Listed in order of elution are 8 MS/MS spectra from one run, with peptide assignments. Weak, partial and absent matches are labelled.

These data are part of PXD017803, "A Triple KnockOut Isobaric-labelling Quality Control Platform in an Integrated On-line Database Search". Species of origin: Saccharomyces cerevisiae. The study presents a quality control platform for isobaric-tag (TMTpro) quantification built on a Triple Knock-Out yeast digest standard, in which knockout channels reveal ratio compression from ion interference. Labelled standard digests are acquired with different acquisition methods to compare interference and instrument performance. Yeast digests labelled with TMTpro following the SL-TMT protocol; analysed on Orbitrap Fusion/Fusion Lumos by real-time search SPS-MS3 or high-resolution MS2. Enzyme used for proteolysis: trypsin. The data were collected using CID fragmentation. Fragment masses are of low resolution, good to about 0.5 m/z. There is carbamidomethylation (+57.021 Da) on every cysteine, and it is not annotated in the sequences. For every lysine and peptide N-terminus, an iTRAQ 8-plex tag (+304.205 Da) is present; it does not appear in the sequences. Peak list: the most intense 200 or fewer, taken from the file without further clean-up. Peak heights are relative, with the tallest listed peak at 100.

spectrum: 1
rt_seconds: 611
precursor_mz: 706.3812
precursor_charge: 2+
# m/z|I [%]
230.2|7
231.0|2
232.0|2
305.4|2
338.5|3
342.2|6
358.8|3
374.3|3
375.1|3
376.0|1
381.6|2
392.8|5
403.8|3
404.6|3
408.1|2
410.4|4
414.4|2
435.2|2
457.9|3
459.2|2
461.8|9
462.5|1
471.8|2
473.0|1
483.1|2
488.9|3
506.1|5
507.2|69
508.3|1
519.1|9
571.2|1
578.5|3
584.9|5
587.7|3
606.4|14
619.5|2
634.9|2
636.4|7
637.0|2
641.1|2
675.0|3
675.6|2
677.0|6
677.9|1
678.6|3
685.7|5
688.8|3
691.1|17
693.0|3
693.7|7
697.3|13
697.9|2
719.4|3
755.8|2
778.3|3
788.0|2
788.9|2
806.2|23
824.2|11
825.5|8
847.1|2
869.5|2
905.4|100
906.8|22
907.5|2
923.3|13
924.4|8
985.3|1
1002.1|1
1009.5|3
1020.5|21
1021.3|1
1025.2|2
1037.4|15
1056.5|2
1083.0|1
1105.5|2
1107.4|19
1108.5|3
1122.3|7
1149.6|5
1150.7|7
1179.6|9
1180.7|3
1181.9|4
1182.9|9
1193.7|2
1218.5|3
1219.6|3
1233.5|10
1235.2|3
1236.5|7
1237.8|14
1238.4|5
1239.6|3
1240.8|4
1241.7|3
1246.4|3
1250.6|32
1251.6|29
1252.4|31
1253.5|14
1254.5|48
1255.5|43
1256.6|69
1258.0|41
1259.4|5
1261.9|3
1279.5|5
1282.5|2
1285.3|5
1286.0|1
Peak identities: 375.1 -> y3, 376.0 -> y3 iso1, 507.2 -> b2, 508.3 -> b2 iso1, 606.4 -> b3, 697.3 -> prec-18^2, 719.4 -> y6, 806.2 -> y7, 824.2 -> b5, 905.4 -> y8, 923.3 -> b6, 924.4 -> b6 iso1, 1020.5 -> y9, 1021.3 -> y9 iso1, 1037.4 -> b7, 1150.7 -> b8, 1219.6 -> b9-18, 1237.8 -> b9
Rank 1: SDVSMVNISR
Assignment confidence: 99%
Error: +2.5 ppm
Explained intensity: 33%
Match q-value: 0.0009
Organism: Saccharomyces cerevisiae

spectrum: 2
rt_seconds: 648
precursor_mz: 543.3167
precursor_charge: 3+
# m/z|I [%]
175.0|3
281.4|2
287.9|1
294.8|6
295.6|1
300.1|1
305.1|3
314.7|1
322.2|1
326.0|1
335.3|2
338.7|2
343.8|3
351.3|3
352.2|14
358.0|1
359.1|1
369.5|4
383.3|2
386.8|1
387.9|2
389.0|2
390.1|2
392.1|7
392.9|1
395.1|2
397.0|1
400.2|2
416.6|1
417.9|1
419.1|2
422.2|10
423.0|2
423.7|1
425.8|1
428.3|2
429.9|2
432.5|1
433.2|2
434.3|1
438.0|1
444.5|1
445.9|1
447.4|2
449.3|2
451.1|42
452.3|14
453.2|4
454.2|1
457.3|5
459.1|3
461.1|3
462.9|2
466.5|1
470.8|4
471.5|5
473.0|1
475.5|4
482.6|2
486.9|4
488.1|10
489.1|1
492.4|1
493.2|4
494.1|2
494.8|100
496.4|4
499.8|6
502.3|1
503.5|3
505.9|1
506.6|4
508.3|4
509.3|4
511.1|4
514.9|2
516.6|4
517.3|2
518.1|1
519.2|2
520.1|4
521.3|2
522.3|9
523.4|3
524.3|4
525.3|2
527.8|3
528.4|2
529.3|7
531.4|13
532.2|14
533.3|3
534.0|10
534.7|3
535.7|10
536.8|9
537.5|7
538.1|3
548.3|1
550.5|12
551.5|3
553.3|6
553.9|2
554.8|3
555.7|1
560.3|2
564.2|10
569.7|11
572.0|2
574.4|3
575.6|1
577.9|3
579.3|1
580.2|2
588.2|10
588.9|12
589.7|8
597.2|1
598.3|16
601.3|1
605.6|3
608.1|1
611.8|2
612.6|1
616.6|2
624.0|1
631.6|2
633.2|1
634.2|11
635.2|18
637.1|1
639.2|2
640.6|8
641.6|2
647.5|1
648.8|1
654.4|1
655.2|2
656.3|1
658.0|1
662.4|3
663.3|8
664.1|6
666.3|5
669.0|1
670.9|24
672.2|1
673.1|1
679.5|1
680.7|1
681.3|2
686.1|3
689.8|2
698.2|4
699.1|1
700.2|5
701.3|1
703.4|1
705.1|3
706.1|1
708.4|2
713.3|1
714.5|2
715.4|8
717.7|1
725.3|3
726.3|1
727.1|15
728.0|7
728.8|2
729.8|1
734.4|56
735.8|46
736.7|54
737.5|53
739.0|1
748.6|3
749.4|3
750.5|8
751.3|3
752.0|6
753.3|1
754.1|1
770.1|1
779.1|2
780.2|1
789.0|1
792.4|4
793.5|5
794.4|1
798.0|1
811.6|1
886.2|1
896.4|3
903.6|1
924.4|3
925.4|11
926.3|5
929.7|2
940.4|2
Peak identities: -
Rank 1: unassigned

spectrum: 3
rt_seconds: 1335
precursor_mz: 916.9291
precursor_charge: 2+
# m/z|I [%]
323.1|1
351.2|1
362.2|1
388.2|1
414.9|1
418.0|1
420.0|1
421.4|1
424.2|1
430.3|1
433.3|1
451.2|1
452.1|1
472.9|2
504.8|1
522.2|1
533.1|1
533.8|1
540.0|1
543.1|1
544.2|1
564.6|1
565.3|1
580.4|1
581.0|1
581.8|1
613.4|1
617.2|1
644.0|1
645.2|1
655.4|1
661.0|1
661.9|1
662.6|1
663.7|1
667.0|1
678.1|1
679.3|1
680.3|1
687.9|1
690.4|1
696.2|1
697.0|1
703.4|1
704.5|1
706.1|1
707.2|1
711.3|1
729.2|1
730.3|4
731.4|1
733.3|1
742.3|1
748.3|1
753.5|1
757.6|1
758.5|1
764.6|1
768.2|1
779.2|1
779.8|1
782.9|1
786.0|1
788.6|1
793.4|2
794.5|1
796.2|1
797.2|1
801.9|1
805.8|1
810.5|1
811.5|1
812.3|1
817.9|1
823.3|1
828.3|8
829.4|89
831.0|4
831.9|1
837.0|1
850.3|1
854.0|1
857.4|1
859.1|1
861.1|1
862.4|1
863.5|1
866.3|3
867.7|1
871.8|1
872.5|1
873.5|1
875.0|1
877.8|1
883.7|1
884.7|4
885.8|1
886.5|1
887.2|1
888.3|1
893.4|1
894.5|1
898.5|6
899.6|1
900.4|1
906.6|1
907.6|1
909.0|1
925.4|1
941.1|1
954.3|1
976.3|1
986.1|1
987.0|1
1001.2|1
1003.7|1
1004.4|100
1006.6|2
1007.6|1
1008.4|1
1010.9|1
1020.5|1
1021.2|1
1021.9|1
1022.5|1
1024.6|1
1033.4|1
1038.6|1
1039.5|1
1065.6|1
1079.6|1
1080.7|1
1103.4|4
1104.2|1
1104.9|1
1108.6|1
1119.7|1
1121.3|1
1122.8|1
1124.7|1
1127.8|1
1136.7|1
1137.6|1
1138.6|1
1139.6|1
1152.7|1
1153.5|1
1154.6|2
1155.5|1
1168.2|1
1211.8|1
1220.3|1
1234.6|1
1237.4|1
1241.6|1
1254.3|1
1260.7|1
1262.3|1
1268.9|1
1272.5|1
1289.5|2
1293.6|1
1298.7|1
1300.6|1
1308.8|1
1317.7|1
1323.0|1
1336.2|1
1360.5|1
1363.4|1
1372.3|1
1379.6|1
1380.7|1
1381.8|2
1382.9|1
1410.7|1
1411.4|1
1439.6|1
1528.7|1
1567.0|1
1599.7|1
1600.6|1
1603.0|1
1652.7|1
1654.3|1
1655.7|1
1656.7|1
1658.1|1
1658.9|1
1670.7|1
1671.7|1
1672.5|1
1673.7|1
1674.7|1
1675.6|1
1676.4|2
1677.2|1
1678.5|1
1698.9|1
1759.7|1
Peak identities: 730.3 -> b4, 731.4 -> b4 iso1, 829.4 -> b5, 898.5 -> a6, 1004.4 -> y9, 1006.6 -> b7-17, 1007.6 -> b7-17 iso1, 1103.4 -> y10
Rank 1: PAAWVPPTEDDSDE
Assignment confidence: 90%
Error: +1.0 ppm
Explained intensity: 65%
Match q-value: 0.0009
Organism: Saccharomyces cerevisiae

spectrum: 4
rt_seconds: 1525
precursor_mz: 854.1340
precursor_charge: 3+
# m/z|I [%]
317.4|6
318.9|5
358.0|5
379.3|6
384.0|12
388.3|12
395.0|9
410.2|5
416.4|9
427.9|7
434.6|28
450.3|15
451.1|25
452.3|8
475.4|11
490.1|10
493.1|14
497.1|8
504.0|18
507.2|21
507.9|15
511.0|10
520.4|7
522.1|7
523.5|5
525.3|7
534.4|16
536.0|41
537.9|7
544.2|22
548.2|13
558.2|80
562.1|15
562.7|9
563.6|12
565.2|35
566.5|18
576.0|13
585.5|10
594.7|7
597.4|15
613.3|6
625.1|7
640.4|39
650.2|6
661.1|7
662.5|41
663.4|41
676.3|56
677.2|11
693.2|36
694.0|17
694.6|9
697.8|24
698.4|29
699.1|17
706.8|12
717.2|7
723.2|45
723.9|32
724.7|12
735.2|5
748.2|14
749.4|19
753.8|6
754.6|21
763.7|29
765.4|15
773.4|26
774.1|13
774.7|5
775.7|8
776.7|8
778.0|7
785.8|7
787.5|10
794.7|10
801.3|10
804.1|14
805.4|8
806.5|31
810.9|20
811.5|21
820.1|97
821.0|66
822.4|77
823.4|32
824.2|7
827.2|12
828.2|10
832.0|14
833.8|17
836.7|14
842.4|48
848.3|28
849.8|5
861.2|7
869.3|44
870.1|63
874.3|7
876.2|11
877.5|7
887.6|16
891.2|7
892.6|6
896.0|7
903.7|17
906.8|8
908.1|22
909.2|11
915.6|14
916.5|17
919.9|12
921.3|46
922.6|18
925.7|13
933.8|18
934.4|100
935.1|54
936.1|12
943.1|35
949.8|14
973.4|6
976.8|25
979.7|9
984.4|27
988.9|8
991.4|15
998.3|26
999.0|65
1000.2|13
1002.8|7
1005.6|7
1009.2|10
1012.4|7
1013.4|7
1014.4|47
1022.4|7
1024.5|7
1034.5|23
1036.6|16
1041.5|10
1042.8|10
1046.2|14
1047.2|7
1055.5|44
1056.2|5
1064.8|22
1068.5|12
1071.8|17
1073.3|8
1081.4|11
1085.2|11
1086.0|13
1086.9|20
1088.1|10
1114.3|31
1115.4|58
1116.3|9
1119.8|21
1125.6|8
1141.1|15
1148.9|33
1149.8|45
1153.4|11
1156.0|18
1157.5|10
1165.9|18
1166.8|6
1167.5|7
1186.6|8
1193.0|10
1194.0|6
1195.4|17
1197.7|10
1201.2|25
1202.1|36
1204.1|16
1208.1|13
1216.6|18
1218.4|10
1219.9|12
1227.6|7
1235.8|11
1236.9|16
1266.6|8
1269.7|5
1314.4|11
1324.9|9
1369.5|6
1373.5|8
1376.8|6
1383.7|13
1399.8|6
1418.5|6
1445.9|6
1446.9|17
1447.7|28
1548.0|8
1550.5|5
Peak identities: 451.1 -> y1, 452.3 -> y1 iso1, 562.1 -> b2 or y12^3, 565.2 -> y2, 662.5 -> b8^2, 693.2 -> y3, 694.0 -> y3 iso1, 723.2 -> y10^2, 748.2 -> b3, 774.1 -> y11^2, 820.1 -> b11^2, 822.4 -> y4, 823.4 -> y4 iso1, 842.4 -> y12^2, 869.3 -> b12^2, 876.2 -> b4, 921.3 -> y5, 934.4 -> b13^2, 1034.5 -> y6, 1114.3 -> b6
Rank 1: QEWQHTPLSNLVEQNK via the M+1 peak
Assignment confidence: 85%
Competing matches: QEWQ[+0.9840]HTPLSNLVEQNK - 5%; Q[+0.9840]EWQHTPLSNLVEQNK - 5%
The extra dalton could be deamidation or an isotope peak.
Explained intensity: 21%
Organism: Saccharomyces cerevisiae

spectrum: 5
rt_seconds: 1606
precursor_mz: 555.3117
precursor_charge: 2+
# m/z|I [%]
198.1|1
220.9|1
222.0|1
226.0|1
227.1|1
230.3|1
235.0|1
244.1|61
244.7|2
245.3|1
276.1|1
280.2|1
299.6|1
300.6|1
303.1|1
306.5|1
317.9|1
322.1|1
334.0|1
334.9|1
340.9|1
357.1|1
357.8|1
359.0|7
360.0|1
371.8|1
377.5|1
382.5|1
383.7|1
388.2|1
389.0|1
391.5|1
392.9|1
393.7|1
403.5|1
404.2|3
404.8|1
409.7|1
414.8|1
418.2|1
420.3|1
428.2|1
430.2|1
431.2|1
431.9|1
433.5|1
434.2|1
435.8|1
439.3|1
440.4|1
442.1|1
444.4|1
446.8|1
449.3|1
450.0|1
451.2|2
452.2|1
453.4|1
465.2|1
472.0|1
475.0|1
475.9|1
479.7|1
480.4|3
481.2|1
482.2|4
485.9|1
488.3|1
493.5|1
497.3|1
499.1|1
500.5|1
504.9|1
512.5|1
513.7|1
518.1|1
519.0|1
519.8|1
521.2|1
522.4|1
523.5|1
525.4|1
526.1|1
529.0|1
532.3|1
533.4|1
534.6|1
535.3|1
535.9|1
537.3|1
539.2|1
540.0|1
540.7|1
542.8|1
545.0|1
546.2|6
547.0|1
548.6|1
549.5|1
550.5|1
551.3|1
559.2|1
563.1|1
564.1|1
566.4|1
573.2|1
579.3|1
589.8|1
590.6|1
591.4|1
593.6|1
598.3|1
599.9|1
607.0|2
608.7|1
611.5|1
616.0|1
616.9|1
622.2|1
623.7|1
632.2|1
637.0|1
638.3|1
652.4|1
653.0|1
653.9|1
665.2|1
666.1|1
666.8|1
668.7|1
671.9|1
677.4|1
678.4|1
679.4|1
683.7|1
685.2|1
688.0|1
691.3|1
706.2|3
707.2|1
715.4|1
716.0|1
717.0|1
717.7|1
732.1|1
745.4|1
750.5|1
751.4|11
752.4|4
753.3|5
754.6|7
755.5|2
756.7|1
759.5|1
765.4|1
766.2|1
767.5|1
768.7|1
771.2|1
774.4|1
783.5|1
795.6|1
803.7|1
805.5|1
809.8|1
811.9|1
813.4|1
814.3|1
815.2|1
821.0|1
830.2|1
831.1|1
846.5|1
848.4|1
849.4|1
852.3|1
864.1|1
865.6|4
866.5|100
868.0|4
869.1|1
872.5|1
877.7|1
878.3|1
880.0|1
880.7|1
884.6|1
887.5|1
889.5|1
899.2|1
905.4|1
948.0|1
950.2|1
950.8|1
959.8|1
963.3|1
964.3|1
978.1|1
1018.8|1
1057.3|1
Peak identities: 244.1 -> y2, 359.0 -> y3, 360.0 -> y3 iso1, 404.2 -> b1, 546.2 -> prec-18^2, 706.2 -> y6, 707.2 -> y6 iso1, 751.4 -> b4, 752.4 -> b4 iso1, 866.5 -> b5
Rank 1: VFSLDPQ
Assignment confidence: 90%
Error: +1.5 ppm
Explained intensity: 70%
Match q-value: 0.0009
Organism: Saccharomyces cerevisiae

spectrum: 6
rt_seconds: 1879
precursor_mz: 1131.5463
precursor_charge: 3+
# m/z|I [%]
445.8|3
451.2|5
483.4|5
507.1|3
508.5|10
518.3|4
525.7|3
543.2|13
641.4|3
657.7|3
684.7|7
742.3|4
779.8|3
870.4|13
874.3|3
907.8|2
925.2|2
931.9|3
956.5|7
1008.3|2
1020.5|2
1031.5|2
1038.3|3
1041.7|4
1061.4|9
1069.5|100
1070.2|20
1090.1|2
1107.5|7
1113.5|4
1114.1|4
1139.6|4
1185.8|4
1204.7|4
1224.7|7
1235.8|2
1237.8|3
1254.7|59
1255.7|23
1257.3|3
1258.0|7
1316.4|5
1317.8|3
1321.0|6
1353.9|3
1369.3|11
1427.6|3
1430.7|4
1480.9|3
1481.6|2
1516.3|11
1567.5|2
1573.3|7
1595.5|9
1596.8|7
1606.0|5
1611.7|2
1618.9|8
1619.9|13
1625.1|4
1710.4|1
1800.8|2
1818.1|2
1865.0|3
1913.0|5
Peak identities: 508.5 -> a3, 518.3 -> b3-18, 543.2 -> y4, 641.4 -> y5-17, 956.5 -> y16^2, 1031.5 -> y8, 1061.4 -> y18-17^2, 1069.5 -> y18^2, 1139.6 -> b9, 1254.7 -> b10, 1255.7 -> b10 iso1, 1369.3 -> y24-18^2, 1480.9 -> b12
Rank 1: GSSTSNSITDPESSYLNSNDLLFDPDRR via the M+1 peak
Assignment confidence: 90%
Explained intensity: 51%
Organism: Saccharomyces cerevisiae

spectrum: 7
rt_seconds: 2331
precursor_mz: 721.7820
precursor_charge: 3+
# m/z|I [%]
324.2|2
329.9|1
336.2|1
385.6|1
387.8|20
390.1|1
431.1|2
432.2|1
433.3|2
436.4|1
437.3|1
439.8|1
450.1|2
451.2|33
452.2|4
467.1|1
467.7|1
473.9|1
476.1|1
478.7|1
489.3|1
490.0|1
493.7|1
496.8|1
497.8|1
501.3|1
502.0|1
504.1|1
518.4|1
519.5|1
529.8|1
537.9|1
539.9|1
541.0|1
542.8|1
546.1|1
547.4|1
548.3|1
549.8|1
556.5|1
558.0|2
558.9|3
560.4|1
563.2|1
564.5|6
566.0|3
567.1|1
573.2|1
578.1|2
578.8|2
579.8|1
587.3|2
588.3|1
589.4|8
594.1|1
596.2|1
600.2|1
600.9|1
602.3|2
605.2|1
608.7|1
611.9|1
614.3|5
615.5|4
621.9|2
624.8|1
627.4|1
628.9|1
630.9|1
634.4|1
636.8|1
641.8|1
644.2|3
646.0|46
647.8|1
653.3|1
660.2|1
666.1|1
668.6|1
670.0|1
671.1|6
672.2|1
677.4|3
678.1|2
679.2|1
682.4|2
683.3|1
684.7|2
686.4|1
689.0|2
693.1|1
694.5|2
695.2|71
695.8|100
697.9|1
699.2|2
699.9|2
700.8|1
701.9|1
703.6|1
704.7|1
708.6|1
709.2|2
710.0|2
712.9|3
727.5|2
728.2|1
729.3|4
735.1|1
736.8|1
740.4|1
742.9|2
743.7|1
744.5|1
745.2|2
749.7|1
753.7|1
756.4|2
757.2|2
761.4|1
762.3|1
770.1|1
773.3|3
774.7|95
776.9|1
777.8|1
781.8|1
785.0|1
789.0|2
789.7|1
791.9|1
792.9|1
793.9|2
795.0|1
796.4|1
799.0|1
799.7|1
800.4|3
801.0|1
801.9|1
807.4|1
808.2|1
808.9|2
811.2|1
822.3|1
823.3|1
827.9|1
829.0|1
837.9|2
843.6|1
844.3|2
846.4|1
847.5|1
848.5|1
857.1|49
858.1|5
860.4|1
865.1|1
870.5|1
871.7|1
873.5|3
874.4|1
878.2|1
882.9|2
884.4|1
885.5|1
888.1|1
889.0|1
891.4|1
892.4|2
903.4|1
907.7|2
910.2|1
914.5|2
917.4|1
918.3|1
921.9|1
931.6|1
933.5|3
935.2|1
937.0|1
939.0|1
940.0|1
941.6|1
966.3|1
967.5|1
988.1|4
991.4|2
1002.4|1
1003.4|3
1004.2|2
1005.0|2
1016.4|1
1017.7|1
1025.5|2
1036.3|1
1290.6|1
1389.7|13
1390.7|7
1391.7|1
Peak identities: 387.8 -> y4^2, 451.2 -> y1, 452.2 -> y1 iso1, 564.5 -> y2, 589.4 -> b8^2, 646.0 -> b9^2, 677.4 -> y3, 695.8 -> b10^2, 774.7 -> y4, 800.4 -> b12^2, 857.1 -> b13^2, 873.5 -> y5, 874.4 -> y5 iso1, 933.5 -> b6, 1389.7 -> b10, 1390.7 -> b10 iso1
Rank 1: PVVVAYDELVPLIK
Assignment confidence: 99%
Error: +3.0 ppm
Explained intensity: 55%
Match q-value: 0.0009
Organism: Saccharomyces cerevisiae

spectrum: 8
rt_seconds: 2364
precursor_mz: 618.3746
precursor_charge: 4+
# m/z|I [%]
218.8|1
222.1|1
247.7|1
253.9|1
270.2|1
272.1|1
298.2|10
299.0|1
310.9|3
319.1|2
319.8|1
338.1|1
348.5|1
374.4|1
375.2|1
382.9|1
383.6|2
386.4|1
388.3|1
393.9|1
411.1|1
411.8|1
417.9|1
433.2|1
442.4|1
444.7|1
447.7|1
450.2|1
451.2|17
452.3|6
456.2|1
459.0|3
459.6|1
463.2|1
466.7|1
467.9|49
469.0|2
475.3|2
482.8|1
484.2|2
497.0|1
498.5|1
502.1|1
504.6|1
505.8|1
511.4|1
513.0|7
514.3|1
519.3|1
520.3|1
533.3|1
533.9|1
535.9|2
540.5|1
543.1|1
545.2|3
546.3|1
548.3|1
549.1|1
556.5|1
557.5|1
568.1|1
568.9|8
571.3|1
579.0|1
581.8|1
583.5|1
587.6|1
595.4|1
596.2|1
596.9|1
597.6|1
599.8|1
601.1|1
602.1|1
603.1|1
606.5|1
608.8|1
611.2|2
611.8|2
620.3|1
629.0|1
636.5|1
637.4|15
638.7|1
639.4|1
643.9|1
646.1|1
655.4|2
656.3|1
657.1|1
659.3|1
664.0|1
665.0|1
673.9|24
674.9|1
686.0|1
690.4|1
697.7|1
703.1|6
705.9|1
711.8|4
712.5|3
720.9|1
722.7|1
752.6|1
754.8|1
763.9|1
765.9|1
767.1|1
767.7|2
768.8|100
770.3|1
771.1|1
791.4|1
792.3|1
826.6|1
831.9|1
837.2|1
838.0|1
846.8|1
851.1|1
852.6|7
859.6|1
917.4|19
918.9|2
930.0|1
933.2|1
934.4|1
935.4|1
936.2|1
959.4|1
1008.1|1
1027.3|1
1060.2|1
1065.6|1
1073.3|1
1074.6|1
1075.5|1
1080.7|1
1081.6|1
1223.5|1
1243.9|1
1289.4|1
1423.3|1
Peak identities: 319.1 -> y2^2, 451.2 -> y1, 452.3 -> y1 iso1, 467.9 -> y5^2, 611.8 -> b9^2, 637.4 -> y2, 703.1 -> b11-18^2, 711.8 -> b11^2, 768.8 -> b12^2, 852.6 -> b14^2, 917.4 -> b15^2 or y5-17
Rank 1: LAVALHELASLIPAEWK via the M+1 peak
Assignment confidence: 99%
Explained intensity: 60%
Organism: Saccharomyces cerevisiae